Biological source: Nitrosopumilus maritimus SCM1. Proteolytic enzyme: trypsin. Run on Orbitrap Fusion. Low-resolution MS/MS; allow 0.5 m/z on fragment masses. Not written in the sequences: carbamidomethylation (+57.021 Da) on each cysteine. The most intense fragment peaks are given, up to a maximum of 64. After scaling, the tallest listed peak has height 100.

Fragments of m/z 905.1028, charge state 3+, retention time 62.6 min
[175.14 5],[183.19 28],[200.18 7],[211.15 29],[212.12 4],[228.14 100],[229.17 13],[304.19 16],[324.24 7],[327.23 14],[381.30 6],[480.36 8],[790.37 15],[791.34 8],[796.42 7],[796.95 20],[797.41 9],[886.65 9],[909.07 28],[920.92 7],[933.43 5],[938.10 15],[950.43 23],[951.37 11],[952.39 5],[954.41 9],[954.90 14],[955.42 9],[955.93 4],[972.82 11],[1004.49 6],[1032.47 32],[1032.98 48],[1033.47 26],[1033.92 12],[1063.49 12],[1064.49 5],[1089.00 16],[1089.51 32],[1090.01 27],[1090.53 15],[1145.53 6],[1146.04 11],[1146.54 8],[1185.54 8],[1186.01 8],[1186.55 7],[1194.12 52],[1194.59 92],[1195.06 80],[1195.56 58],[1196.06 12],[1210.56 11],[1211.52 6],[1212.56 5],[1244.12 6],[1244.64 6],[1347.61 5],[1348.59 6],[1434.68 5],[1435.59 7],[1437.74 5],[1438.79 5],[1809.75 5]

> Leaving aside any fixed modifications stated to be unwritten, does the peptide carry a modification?
Nope.

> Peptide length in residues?
Residues: 23.

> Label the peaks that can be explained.
y(1) +R 175.14
y(2) +E 304.19
y(6) 790.37
y(7) +C 950.43
y(8) +I 1063.49
y(9) +F 1210.56
y(10) +H 1347.61
y(11) +S 1434.68
y(15)++ 954.41
y(17)++ +GV 1032.47
y(18)++ +I 1089.00
y(19)++ +I 1145.53
y(20)++ +P 1194.12
y(20)+++ 796.42
b(2) +LN 228.14
b(3) +V 327.23
y(7)-NH3 933.43
b(2)-NH3 211.15
a(2) 200.18
y(6) M+1 791.34
y(7) M+1 951.37
y(8) M+1 1064.49
y(9) M+1 1211.52

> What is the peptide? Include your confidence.
LNVPIIGVVENMSHFICPNCDER - secure

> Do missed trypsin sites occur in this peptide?
Zero.

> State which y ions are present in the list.
y1, y2, y6, y7, y8, y9, y10, y11, y15, y17, y18, y19 and y20.

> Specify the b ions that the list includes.
b2 and b3.